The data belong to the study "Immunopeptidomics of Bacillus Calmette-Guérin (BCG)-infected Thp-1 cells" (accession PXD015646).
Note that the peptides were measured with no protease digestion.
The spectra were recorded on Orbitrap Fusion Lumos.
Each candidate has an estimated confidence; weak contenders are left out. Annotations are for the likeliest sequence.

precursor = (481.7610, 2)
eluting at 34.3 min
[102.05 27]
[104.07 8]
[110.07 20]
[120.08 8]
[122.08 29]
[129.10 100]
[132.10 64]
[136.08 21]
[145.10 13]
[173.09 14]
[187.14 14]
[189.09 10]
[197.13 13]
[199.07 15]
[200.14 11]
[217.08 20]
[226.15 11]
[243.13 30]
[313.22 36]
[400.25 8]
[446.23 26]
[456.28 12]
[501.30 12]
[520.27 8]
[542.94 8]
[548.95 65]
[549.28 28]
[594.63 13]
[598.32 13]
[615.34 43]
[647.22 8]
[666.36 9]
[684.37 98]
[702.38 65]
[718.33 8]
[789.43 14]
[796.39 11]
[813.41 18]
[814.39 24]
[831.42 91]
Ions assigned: 102.05 = imm E, 132.10 = y_1, 189.09 = int(ST), 199.07 = int(SE-H2O), 200.14 = b_2, 217.08 = int(SE), 243.13 = y_2-H2O, 313.22 = b_3, 400.25 = b_4, 501.30 = b_5, 598.32 = b_6-NH3, 615.34 = b_6, 684.37 = b_7-H2O, 702.38 = b_7, 813.41 = b_8-H2O, 814.39 = b_8-NH3, 831.42 = b_8
Plausible peptides:
  KAISTNSEL 0.99
Modifications: none; Molecular formula: C40H71N11O16; Precursor mass error: -0.6 ppm; Explained intensity: 56%; Backbone bonds with an ion: 7 of 8; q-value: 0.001; Neutral mass: 961.507 Da